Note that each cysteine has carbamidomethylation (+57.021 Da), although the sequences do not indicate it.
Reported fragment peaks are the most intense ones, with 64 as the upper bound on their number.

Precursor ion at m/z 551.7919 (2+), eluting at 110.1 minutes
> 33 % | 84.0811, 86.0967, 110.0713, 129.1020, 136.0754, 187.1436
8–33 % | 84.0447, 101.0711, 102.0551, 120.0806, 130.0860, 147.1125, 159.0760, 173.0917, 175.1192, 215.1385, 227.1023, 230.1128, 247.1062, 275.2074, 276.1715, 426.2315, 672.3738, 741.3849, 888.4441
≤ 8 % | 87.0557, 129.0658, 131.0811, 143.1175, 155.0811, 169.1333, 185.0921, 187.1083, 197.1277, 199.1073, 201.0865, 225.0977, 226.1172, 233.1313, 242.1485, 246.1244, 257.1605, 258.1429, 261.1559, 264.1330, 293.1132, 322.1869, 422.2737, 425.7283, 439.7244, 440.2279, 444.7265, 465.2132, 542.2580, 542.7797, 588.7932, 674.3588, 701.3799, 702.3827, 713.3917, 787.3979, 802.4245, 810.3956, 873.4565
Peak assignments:
147.1125,y1
275.2074,y2
422.2737,y3
672.3738,y5
787.3979,y6
888.4441,y7
444.7265,y7++
215.1385,b2
129.1020,y1-H2O
130.0860,y1-NH3
197.1277,b2-H2O
187.1436,a2
276.1715,int FK
84.0811,imm. K-NH3
86.0967,imm. L/I
120.0806,imm. F
136.0754,imm. Y
Matches: {"TLTDSYFKK": "90%"}
Mods: none
Formula: C51H79N11O16
Calculated monoisotopic mass: 1101.5706 Da
Precursor mass error: -1.2 ppm
Neutral mass: 1101.569 Da
Residues the ladder does not order: T1-L2, S5-Y6

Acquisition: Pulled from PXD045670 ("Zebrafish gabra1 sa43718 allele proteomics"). Sample origin: Danio rerio. The sample: material: whole brain homogenate. For digestion, trypsin was used. Run on Q Exactive.